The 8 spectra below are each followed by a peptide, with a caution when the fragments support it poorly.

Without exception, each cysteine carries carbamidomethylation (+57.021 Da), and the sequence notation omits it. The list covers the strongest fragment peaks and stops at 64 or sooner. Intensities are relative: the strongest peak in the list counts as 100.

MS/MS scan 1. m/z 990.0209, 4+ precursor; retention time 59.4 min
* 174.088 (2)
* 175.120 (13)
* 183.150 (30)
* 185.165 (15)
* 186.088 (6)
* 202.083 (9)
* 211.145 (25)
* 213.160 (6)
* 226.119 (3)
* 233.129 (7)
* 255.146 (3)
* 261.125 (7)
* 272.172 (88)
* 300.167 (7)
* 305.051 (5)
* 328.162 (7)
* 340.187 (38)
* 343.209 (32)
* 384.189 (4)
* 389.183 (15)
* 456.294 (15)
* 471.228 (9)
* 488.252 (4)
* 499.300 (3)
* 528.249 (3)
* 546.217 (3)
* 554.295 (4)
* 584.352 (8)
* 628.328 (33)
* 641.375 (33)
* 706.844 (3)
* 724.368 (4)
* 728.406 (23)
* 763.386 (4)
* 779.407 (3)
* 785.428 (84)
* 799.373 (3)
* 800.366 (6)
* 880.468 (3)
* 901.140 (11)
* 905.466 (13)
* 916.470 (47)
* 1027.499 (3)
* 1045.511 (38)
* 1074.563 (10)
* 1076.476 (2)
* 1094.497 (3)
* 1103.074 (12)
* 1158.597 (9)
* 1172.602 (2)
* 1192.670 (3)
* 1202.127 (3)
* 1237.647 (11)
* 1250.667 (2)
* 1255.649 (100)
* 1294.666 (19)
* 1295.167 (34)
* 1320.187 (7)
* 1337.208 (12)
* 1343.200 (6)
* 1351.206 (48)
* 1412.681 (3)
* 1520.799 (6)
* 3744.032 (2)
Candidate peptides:
* NSSQEPRPTLSNTIQRPQLGPTANLPLEMGSGQLAPR as its M+1 isotope	fairly high
Matched intensity: 87%
From protein: Aryl hydrocarbon receptor nuclear translocator (ARNT, P27540)
Residues: 466-502
Taxon: Homo sapiens
Ions assigned: y12 = 1255.65 | y2 = 272.17 | y8 = 785.43 | b25++ = 1351.21 | y9 = 916.47 | int(PLE) = 340.19 | y10 = 1045.51 | b24++ isotope = 1295.17 | y12++ = 628.33 | y6 = 641.38 | y3 = 343.21 | int(LP-CO) = 183.15 | int(LP) = 211.15 | y7 = 728.41 | b24++ = 1294.67 | y4 = 456.29 | b16++ = 905.47 | y1 = 175.12 | b20++ = 1103.07 | b25+++ = 901.14 | b23++ = 1237.65 | b19++ = 1074.56 | y11 = 1158.60 | b2 = 202.08 | int(PLEM) = 471.23 | y5 = 584.35 | b28++ = 1520.80 | int(AN) = 186.09 | b14++ = 763.39 | int(PTAN) = 384.19 | y2-NH3 = 255.15 | int(PQ) = 226.12 | b13++ = 706.84 | b13 = 1412.68 | int(TIQR) = 499.30 | b7 = 799.37 | int(PLEMG) = 528.25 | b5 = 546.22 | b22++ = 1202.13 | y10-H2O = 1027.50 | a2 = 174.09

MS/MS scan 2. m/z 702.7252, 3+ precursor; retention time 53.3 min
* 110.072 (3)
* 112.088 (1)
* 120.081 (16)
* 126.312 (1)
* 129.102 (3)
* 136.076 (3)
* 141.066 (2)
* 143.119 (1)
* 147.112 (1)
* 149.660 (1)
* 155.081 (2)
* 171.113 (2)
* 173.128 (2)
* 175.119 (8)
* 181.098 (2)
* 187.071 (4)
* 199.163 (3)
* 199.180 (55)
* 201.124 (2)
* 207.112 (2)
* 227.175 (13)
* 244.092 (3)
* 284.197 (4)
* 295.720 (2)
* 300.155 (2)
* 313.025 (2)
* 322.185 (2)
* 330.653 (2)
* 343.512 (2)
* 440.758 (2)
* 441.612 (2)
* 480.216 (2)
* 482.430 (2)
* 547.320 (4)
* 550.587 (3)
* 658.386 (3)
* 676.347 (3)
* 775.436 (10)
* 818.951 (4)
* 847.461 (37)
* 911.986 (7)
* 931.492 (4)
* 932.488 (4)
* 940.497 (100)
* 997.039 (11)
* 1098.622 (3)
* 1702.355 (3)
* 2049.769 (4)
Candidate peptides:
* ILGEGSFSTVVLARELATSR	fairly high
Precursor mass error: +2.7 ppm
Matched intensity: 84%
Ions assigned: y18++ = 940.50 | a2 = 199.18 | y16++ = 847.46 | imm. F = 120.08 | b2 = 227.18 | y19++ = 997.04 | y14++ = 775.44 | y1 = 175.12 | y17++ = 911.99 | y15++ = 818.95 | y5 = 547.32 | y18-H2O++ = 931.49 | int(GE) = 187.07 | b3 = 284.20 | y12++ = 658.39 | y10-NH3 = 1098.62 | int(GEG) = 244.09 | int(LGE) = 300.16 | int(LG) = 171.11 | int(TV-CO) = 173.13 | int(TV) = 201.12 | int(LG-CO) = 143.12 | imm. R-NH3 = 112.09

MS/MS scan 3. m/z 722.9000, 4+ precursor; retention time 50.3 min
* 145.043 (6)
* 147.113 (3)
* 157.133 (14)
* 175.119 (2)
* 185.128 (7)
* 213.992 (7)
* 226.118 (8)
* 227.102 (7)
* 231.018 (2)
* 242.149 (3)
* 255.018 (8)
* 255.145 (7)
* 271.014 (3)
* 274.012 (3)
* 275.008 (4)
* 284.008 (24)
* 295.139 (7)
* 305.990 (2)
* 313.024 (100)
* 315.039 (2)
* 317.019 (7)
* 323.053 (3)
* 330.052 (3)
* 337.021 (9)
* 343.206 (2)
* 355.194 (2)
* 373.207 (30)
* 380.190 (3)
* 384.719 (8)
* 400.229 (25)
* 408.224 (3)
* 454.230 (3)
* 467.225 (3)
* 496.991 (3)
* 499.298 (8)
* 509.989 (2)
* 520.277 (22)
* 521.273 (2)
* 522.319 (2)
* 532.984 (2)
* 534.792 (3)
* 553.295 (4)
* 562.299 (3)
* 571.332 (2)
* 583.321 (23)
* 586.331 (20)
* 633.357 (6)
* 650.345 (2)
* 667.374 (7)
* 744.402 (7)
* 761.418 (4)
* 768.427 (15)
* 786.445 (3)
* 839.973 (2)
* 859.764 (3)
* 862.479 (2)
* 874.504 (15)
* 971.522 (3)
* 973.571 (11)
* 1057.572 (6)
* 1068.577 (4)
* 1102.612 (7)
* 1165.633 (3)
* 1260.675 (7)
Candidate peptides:
* YGSGQQPLILPQSIQLPPGQSLSVGAPR	fairly high
Precursor mass error: +5.3 ppm
Matched intensity: 29%
From protein: Protein PRRC2B (PRRC2B, Q5JSZ5)
Residues: 2083-2110
Taxon: Homo sapiens
Ions assigned: y4 = 400.23 | y12++ = 583.32 | y6 = 586.33 | y8-H2O = 768.43 | y8-H2O++ = 384.72 | int(GAP) = 226.12 | y5 = 499.30 | y2-NH3 = 255.15 | int(PQSIQL) = 667.37 | b10 = 1057.57 | y11 = 1068.58 | int(PPGQ) = 380.19 | int(PPGQS) = 467.23 | y12 = 1165.63 | y11++ = 534.79 | y10 = 971.52 | y8 = 786.45 | y3 = 343.21 | y1 = 175.12

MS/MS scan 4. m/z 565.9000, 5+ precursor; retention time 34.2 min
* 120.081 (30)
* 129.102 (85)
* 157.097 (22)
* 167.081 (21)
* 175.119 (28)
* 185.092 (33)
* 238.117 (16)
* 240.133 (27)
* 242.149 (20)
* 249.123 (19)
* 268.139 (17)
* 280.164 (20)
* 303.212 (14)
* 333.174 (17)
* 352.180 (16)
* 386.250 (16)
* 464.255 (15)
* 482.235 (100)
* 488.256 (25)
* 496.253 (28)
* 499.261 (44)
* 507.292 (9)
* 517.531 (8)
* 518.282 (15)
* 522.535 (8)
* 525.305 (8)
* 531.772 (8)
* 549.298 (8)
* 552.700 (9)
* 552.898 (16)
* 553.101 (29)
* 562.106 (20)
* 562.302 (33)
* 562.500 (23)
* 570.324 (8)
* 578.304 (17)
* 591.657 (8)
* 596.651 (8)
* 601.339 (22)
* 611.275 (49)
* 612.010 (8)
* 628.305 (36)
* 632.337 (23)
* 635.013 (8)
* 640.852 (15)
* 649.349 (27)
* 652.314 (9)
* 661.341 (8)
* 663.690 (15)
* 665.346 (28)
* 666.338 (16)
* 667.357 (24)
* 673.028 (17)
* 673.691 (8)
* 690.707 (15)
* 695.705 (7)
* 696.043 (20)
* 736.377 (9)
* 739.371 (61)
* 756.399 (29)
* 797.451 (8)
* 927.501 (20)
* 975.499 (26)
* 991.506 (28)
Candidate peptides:
* QRVDEKPSLGAVKLQEAPSAASQMKR as its M+1 isotope	low
* QRVDEKPSLGAVKLQ(deam)EAPSAASQMKR	low
Deamidation and a 13C precursor both add about 1 Da.
From protein: Protein PRRC2B (PRRC2B, Q5JSZ5)
Residues: 2188-2213
Taxon: Homo sapiens
Ions assigned, assuming the first: b4-NH3 = 482.24 | b6-NH3 = 739.37 | b5-NH3 = 611.28 | b4 = 499.26 | b5 = 628.31 | precursor-H2O^5 isotope = 562.30 | int(PS) = 185.09 | b6 = 756.40 | y1 = 175.12 | y5 = 649.35 | y9 = 975.50 | y9++ = 488.26 | precursor-H2O^5 2nd isotope = 562.50 | b12-NH3++ = 632.34 | int(PS-CO) = 157.10 | int(PS-H2O) = 167.08 | precursor-H2O^5 = 562.11 | int(LQ) = 242.15 | b2-NH3 = 268.14 | y6-NH3++ = 352.18 | b12++ = 640.85 | b9-H2O++ = 518.28 | y2 = 303.21 | y12++ = 652.31 | int(PSLGAV) = 525.31

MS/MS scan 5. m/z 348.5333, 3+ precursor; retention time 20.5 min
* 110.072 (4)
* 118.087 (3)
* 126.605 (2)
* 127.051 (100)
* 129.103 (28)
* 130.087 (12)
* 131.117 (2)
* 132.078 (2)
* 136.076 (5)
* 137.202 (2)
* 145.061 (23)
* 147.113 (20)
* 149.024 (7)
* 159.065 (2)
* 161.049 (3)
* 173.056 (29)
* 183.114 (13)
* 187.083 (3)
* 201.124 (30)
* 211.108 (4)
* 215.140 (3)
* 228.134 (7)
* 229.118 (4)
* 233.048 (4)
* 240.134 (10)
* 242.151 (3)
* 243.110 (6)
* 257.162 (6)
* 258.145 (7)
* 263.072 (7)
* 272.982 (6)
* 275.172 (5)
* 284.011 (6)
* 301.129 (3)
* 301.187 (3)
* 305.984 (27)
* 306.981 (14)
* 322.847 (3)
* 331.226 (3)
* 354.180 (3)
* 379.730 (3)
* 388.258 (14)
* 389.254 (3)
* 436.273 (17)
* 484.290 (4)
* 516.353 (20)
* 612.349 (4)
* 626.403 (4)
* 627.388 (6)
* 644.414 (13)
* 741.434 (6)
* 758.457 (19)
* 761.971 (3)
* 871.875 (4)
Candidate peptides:
* GDINQKLQK	high
Precursor mass error: +0.9 ppm
Matched intensity: 42%
From protein: Activating transcription factor 7-interacting protein 1 (ATF7IP, Q6VMQ6)
Residues: 589-597
Taxon: Homo sapiens
Ions assigned: b2 = 173.06 | y1-H2O = 129.10 | a2 = 145.06 | y1 = 147.11 | y4 = 516.35 | y6 = 758.46 | y7++ = 436.27 | y3 = 388.26 | y5 = 644.41 | y1-NH3 = 130.09 | a3 = 258.15 | y6-NH3 = 741.43 | y2-H2O = 257.16 | y5-NH3 = 627.39 | y2 = 275.17 | int(INQK) = 484.29 | y6++ = 379.73

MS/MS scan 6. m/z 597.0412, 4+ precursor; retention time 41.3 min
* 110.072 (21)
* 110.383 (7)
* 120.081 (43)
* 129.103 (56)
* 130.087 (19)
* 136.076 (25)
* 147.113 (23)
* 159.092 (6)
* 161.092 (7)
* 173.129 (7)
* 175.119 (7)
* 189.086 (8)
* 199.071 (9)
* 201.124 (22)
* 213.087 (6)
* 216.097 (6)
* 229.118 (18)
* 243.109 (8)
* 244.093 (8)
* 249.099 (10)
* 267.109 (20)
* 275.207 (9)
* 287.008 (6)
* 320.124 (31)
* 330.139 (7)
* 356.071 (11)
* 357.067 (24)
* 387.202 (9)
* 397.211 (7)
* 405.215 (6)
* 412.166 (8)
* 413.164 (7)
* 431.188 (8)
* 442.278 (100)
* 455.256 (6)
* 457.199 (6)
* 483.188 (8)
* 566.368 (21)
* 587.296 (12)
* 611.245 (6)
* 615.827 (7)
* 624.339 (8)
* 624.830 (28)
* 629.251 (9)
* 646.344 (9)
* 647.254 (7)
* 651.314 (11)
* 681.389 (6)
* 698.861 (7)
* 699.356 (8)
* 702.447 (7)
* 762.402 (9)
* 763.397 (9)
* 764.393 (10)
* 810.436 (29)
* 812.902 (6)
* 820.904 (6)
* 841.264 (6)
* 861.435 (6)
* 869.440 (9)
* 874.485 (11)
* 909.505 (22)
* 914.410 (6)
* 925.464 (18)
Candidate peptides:
* TSQNSELNNMQDLVEDYKKK as its M+1 isotope	fairly high
Matched intensity: 40%
From protein: Keratin, type II cytoskeletal 2 epidermal (KRT2, P35908)
Residues: 248-267
Taxon: Homo sapiens
Ions assigned: y1-H2O = 129.10 | y6 = 810.44 | y10-NH3++ = 624.83 | imm. Y = 136.08 | y1 = 147.11 | y7 = 909.51 | y4 = 566.37 | y1-NH3 = 130.09 | y15-NH3++ = 925.46 | b6-H2O = 629.25 | y14++ = 869.44 | y2 = 275.21 | b4 = 431.19 | y10-H2O++ = 624.34 | b2 = 189.09 | y11++ isotope = 699.36 | a2 = 161.09 | y11++ = 698.86 | int(SQN) = 330.14 | y6-NH3++ = 397.21 | b6 = 647.25 | y7++ = 455.26 | y13++ = 812.90 | y5 = 681.39

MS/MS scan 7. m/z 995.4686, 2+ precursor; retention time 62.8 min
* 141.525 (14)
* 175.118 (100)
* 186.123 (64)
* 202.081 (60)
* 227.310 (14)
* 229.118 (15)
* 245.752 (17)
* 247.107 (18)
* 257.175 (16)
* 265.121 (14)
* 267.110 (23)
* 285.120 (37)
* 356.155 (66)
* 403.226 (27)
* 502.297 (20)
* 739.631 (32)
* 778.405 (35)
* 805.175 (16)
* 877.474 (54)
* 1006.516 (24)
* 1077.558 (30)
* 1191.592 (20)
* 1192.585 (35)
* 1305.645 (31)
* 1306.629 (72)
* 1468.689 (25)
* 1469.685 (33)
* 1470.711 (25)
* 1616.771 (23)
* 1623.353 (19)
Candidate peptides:
* NSTAFYNNAEVFEVVER as its M+1 isotope	fairly high
Matched intensity: 62%
From protein: Probable helicase with zinc finger domain (HELZ, P42694)
Residues: 914-930
Taxon: Homo sapiens
Ions assigned: y1 = 175.12 | b4-H2O = 356.16 | b2 = 202.08 | y7 = 877.47 | b3-H2O = 285.12 | y6 = 778.41 | y10 isotope = 1192.59 | y12 isotope = 1469.69 | y11 = 1305.65 | y9 = 1077.56 | y3 = 403.23 | y12 = 1468.69 | y8 = 1006.52 | y4 = 502.30 | y10 = 1191.59 | int(EV) = 229.12

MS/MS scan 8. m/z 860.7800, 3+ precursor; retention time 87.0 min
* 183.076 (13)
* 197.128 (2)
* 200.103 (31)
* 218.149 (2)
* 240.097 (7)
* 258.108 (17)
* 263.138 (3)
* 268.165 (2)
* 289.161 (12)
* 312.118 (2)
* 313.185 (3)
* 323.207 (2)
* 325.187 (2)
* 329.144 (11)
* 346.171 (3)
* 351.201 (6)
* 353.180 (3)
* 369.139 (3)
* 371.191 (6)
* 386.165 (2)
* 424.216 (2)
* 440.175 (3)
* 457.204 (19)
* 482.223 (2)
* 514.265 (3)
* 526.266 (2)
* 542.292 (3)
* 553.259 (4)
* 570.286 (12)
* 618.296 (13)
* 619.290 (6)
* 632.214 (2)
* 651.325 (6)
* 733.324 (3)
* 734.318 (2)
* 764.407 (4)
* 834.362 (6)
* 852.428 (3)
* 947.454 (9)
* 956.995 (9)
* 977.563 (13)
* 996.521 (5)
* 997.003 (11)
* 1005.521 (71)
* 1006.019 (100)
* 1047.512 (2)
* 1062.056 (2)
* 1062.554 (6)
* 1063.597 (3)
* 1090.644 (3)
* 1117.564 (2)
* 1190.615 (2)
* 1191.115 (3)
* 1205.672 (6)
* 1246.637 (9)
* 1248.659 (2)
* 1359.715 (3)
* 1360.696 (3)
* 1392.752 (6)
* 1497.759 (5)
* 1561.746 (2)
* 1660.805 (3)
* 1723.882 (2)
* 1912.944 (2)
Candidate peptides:
* AQEQIPPGVYHISLVLTDSQNNR as its M+1 isotope	fairly high
Matched intensity: 81%
From protein: Desmoglein-3 (DSG3, P32926)
Residues: 553-575
Taxon: Homo sapiens
Ions assigned: y18++ isotope = 1006.02 | y18++ = 1005.52 | b2 = 200.10 | b4 = 457.20 | int(QE) = 258.11 | b2-NH3 = 183.08 | y5 = 618.30 | b5 = 570.29 | y2 = 289.16 | y18-NH3++ = 997.00 | b3 = 329.14 | y8 = 947.45 | y17++ = 957.00 | y11 = 1246.64 | int(QE-H2O) = 240.10 | y7 = 834.36 | int(PPGV) = 351.20 | int(PPGVYH) = 651.33 | int(EQI) = 371.19 | y19++ isotope = 1062.55 | y18-H2O++ = 996.52 | b5-NH3 = 553.26 | a5 = 542.29 | y21++ isotope = 1191.12 | int(PPGVY) = 514.27 | b4-NH3 = 440.18 | y6 = 733.32 | y12 = 1359.72 | int(VY) = 263.14 | int(EQI-H2O) = 353.18 | y19++ = 1062.06 | b3-NH3 = 312.12 | int(QEQ) = 386.17 | y21++ = 1190.62

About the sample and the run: The material is from Homo sapiens. Digestion was done with trypsin. Fragmentation technique: HCD.